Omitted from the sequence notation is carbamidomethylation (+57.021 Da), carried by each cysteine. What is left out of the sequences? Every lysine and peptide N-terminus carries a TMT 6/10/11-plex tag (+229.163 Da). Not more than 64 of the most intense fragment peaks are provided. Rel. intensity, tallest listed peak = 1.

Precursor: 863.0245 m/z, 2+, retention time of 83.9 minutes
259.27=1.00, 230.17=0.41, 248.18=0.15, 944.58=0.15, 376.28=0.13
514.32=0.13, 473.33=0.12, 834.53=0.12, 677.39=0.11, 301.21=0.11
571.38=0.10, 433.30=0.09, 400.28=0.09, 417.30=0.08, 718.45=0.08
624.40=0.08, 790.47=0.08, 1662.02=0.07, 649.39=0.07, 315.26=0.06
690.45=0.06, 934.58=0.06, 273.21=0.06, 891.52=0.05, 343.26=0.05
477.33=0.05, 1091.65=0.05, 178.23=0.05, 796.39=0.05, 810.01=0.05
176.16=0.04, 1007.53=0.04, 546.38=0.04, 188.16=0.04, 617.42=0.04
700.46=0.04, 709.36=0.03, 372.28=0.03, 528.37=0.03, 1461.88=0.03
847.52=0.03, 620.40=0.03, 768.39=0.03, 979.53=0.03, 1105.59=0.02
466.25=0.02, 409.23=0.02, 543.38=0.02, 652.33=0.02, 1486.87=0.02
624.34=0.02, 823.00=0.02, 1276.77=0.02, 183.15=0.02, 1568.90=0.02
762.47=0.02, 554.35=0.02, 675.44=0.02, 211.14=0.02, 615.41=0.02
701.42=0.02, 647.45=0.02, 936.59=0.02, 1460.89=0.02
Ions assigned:
ion	m/z
y1 +K	376.28
y2 +T	477.33
y3 +F	624.40
y5 +PI	834.53
b1 +A	301.21
b2 +V	400.28
b3 +N	514.32
b4 +Y	677.39
b5 +L	790.47
b6 +T	891.52
a1	273.21
a2	372.28
a4	649.39
a5	762.47
intact tag	230.17
Best candidate: AVNYLTPIFTK
ID confidence: high
Mods: only the fixed ones; Formula: C77[13C]8H135N15[15N]2O20; Calculated monoisotopic mass: 1724.0278 Da; Precursor error: +3.8 ppm; Protein's organism: Bacillus subtilis; Residues the ladder does not order: P7-I8

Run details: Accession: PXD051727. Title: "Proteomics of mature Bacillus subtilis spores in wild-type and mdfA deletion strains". Source organism: Bacillus subtilis PY79. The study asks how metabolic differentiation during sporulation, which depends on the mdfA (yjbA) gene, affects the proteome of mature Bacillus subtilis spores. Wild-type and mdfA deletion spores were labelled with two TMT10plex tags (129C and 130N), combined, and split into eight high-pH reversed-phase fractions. The protein sample was treated with trypsin for digestion. Instrument | Orbitrap Fusion.